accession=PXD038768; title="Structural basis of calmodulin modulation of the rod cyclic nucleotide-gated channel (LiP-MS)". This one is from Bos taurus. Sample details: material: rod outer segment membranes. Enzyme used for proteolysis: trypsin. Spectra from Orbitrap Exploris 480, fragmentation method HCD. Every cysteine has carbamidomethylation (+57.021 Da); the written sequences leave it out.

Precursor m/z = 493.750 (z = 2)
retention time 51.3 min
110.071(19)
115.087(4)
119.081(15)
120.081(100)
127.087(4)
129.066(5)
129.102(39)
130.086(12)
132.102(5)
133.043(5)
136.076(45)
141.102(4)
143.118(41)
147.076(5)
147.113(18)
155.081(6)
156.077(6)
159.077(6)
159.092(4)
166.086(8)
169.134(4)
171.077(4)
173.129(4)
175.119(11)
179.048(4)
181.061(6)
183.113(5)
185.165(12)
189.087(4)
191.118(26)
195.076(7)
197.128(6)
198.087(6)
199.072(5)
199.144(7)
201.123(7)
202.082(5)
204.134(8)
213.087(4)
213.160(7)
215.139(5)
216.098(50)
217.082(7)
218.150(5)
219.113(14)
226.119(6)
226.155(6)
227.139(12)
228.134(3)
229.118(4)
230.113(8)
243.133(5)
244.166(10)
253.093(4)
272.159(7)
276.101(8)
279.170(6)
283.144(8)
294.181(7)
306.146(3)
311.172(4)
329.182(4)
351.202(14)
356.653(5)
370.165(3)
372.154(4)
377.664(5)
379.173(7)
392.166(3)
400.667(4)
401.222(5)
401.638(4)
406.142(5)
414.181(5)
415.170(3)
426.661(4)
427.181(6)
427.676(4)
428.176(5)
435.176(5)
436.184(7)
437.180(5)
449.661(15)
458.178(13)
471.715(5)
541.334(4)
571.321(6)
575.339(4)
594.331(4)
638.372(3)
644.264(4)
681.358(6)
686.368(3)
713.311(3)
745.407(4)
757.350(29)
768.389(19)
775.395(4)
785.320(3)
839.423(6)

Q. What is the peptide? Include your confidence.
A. FASSGSVFGK
Certainty: high, 99%
Could also be: none in contention

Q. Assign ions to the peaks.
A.
m/z 120.081: imm F
m/z 129.102: y1-H2O+
m/z 130.086: y1-NH3+
m/z 147.113: y1+
m/z 191.118: a2+
m/z 204.134: y2+
m/z 219.113: b2+
m/z 306.146: b3+
m/z 351.202: y3+
m/z 594.331: y6+
m/z 681.358: y7+
m/z 768.389: y8+
m/z 839.423: y9+

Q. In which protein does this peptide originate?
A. Teneurin-4 (TENM4, A0A3Q1N0V2), residues 2638 to 2647.

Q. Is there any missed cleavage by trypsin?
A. The peptide contains none.

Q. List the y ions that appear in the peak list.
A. y1, y2, y3, y6, y7, y8 and y9.

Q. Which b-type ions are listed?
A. b2 and b3.